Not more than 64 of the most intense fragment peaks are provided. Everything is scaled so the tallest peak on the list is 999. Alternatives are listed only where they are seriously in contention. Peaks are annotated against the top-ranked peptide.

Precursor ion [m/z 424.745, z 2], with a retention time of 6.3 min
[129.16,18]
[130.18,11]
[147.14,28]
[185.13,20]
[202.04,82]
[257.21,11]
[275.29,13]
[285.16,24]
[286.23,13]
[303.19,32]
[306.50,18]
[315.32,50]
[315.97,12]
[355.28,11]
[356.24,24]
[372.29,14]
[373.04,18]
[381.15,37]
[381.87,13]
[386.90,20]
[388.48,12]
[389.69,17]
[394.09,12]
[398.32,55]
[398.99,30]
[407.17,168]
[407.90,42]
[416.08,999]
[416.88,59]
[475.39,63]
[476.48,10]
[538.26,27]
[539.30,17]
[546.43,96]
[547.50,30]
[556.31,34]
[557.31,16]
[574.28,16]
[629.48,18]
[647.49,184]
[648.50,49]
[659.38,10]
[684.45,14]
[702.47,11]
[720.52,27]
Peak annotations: y1 +K 147.14, y4 +SLK 475.39, y5 +A 546.43, y6 +T 647.49, b2 +SN 202.04, b3 +T 303.19, b2-NH3 185.13, b3-H2O 285.16, b4-H2O 356.24, b6-H2O 556.31, parent-H2O^2 416.08, y4+i 476.48, y5+i 547.50, y6+i 648.50
Possible sequences:
1) SNTASLKK (0.99)
PTMs: none
Formula: C35H65N11O13
Calculated mass: 847.4763 Da
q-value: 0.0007
Protein's organism: Bacteroides thetaiotaomicron
Measured neutral mass: 847.475 Da
Order taken from the database: S1-N2, S5-K7

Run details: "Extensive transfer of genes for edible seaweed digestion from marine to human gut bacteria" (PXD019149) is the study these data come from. This sample is of Bacteroides thetaiotaomicron origin. Sample conditions: strain: 3731. Enzyme: trypsin. Spectra were acquired by CID fragmentation; the instrument was LTQ Orbitrap Classic. Fragment m/z values are accurate only to about 0.5.